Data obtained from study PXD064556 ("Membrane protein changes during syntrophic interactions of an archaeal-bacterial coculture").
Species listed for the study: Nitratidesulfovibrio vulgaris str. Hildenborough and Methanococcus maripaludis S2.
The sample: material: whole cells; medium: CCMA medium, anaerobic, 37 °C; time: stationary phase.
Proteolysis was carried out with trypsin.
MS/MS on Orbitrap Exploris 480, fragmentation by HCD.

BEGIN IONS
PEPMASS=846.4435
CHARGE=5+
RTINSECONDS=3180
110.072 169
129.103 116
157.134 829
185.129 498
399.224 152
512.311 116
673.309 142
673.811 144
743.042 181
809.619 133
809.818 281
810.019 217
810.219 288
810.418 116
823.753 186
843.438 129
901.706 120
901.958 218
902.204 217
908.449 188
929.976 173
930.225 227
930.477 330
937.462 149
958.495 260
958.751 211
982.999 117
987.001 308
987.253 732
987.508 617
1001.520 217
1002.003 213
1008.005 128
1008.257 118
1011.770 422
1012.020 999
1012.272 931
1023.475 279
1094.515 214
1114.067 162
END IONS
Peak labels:
908.45  y7
1023.48  y8 +D
1094.52  y9 +A
673.31  y11^2 +NH
1114.07  y19^2
743.04  y19^3
809.62  y35^5
185.13  b2 +AI
399.22  b4 +VD
512.31  b5 +L
157.13  a2
110.07  imm. H
673.81  y11^2 M+1
809.82  y35^5 M+1
810.02  y35^5 M+2
810.22  y35^5 M+3
Hits:
1. AIVDLIMDKTRELFDAGLPKEVLTVDNHADGPYVWMR - 60%